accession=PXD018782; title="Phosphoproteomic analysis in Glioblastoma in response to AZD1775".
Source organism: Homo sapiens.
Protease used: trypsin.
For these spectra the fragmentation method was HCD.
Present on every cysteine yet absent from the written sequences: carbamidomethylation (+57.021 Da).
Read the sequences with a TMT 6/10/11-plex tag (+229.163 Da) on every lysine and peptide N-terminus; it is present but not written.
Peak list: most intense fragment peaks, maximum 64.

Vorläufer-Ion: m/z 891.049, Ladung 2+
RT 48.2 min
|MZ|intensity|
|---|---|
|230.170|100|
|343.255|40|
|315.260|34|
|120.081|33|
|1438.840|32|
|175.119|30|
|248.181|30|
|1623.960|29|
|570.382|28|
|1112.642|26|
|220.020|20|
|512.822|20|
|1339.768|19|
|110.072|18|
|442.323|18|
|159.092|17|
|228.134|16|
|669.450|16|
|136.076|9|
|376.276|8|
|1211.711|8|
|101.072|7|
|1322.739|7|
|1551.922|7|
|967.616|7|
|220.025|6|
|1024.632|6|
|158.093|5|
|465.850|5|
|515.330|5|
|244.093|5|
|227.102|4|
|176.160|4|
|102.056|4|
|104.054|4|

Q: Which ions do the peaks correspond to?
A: y1 175.119 | y4 515.330 | y10 1112.642 | y11 1211.711 | y12 1339.768 | y13 1438.840 | b1 343.255 | b2 442.323 | b3 570.382 | b4 669.450 | b7 967.616 | b8 1024.632 | y1-NH3 158.093 | y12-NH3 1322.739 | a1 315.260 | int VQ 228.134 | int EN 244.093 | imm Q 101.072 | imm E 102.056 | intact tag 230.170

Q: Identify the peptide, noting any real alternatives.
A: IVQVALNGLENILR
Est. probability: 0.99
Alternative assignments: nothing close

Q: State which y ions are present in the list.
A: y1, y4, y10, y11, y12 and y13.